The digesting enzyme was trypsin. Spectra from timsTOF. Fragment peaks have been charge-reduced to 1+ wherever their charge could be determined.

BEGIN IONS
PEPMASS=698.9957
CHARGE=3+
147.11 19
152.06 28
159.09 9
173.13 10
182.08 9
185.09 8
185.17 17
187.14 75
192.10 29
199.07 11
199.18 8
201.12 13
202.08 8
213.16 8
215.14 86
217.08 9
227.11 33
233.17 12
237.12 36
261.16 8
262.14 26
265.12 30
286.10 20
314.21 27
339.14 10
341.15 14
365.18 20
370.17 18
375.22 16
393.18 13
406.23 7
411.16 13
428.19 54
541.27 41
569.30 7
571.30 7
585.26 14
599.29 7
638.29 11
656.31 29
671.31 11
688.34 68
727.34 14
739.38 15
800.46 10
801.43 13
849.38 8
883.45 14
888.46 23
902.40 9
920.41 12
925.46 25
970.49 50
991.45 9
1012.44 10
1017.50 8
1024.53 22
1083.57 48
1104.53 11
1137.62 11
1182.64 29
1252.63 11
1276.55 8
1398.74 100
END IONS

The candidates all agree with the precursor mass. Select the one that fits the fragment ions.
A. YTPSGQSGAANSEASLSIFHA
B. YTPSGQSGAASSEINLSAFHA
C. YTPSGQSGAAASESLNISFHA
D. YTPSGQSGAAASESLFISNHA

Option: D; peptide: YTPSGQSGAAASESLFISNHA.

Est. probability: 99%
Assigned peaks: {"y2 +HA": 227.11, "y3 +N": 341.15, "y4 +S": 428.19, "y5 +I": 541.27, "y6 +F": 688.34, "y7 +L": 801.43, "y8 +S": 888.46, "y9 +E": 1017.50, "y10 +S": 1104.53, "b2 +YT": 265.12, "b9": 849.38, "b10 +A": 920.41, "b11 +A": 991.45, "y4-NH3": 411.16, "y6-NH3": 671.31, "b10-H2O": 902.40, "b14-H2O": 1276.55, "a2": 237.12, "int. SNH": 339.14, "int. PSGQ": 370.17}